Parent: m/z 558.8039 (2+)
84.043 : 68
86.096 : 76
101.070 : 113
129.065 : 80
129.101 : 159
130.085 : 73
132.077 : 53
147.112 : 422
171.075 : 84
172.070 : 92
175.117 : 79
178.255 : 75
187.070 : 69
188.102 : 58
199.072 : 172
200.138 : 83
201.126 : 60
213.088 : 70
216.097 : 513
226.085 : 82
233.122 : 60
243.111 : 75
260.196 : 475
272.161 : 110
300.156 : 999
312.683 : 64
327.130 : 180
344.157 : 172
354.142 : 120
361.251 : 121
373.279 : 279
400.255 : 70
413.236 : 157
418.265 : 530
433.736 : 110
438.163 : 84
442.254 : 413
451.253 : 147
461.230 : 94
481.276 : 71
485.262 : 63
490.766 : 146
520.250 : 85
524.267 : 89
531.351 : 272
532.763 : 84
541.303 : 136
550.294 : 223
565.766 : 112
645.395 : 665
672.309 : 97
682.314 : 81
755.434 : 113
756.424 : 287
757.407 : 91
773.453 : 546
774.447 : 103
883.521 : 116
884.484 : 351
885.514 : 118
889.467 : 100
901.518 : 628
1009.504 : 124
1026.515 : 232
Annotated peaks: 147.112 (y1), 260.196 (y2), 361.251 (y3), 418.265 (y4), 531.351 (y5), 645.395 (y6), 773.453 (y7), 901.518 (y8), 451.253 (y8 2+), 216.097 (b2), 344.157 (b3), 129.101 (y1-H2O), 130.085 (y1-NH3), 400.255 (y4-H2O), 755.434 (y7-H2O), 756.424 (y7-NH3), 884.484 (y8-NH3), 442.254 (y8-H2O 2+), 199.072 (b2-NH3), 327.130 (b3-NH3), 682.314 (b6-NH3), 188.102 (a2), 550.294 (precursor-NH3 2+), 243.111 (NQ internal), 272.161 (LGT internal), 84.043 (Imm-Q-NH3), 86.096 (Imm-L/I), 101.070 (Imm-Q)
Sequence: TNQQNLGTIK (confidence 99%)
Modifications: none | Molecular formula: C46H81N15O17 | Monoisotopic mass: 1115.5935 Da | Bonds covered: 8 of 9 | Precursor neutral mass: 1115.593 Da | Residues whose order the peaks leave open: T1-N2

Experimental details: The proteins were cleaved with trypsin. Fragmentation = HCD.